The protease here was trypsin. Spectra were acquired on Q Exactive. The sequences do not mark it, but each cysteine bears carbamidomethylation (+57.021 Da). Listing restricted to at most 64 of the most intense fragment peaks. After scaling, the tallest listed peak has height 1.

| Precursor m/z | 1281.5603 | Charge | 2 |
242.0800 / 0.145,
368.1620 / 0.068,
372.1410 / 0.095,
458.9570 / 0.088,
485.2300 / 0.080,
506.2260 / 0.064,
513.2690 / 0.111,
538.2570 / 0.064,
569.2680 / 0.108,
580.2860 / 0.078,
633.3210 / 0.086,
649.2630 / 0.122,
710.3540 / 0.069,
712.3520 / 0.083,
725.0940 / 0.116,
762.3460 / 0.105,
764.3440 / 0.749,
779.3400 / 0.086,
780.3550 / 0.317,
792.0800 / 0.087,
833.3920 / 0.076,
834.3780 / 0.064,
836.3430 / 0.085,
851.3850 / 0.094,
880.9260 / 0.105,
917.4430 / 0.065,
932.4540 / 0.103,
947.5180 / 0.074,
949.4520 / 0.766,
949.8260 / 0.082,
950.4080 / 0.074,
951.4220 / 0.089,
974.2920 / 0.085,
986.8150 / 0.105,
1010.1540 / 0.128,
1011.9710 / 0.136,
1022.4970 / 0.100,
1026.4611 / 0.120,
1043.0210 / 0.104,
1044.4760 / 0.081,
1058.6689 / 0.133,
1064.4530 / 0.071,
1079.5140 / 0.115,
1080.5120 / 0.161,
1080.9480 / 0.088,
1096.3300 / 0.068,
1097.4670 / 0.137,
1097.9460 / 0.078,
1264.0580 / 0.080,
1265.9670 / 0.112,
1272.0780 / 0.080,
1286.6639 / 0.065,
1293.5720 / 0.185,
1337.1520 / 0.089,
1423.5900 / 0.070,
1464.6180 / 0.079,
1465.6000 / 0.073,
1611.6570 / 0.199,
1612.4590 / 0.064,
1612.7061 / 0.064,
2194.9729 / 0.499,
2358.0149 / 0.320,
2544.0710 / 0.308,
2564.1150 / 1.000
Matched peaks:
| m/z | ion |
|---|---|
| 538.2570 | y4 |
| 764.3440 | y6 |
| 949.4520 | y8 |
| 1064.4530 | y9 |
| 1097.4670 | y19++ |
| 368.1620 | b3 |
| 780.3550 | b7 |
| 1612.7061 | b14 |
| 649.2630 | b6-H2O |
| 762.3460 | b7-H2O |
| 1272.0780 | parent-H2O++ |
Hits:
1. GFYPSDISVEWESN(+0.98)GQPENNYK via the M+1 peak (0.40)
Precursor neutral mass: 2561.106 Da (M+1 peak)